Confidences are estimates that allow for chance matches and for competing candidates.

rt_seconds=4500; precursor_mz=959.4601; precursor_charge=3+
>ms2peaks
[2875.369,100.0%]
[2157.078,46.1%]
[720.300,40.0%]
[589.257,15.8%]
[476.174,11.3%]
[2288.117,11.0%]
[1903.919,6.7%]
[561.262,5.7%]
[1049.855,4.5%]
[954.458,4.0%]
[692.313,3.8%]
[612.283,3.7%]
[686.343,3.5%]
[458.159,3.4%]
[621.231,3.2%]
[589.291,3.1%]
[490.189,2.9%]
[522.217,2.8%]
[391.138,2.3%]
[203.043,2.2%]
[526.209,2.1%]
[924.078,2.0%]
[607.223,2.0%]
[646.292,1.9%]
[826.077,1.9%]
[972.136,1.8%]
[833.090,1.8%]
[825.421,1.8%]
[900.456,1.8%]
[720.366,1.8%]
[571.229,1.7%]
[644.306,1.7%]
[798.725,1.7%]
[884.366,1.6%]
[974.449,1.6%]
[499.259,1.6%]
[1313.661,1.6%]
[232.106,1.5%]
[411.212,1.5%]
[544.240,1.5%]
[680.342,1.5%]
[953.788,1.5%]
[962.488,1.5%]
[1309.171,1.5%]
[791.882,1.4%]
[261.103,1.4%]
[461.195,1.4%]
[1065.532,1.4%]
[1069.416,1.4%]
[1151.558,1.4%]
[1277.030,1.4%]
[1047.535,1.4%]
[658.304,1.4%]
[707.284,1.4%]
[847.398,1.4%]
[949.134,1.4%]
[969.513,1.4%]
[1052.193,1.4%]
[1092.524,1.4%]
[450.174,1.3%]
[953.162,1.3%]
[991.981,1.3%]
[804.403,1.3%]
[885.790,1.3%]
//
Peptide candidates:
1) VC(+57.02)SELMPGVPQVAVFDTAFHQTM(+15.99)PAK (low)
Measured neutral mass: 2875.358 Da
Interpreted peaks:
ion	m/z
y20+	2157.078
b6+	720.300
b5+	589.257
b4+	476.174
y21+	2288.117
y17+	1903.919
a5+	561.262
b4-H2O+	458.159
internal C(+57.02)SEL	490.189
a2+	232.106
p-NH3+++	953.788

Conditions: Digestion was done with trypsin.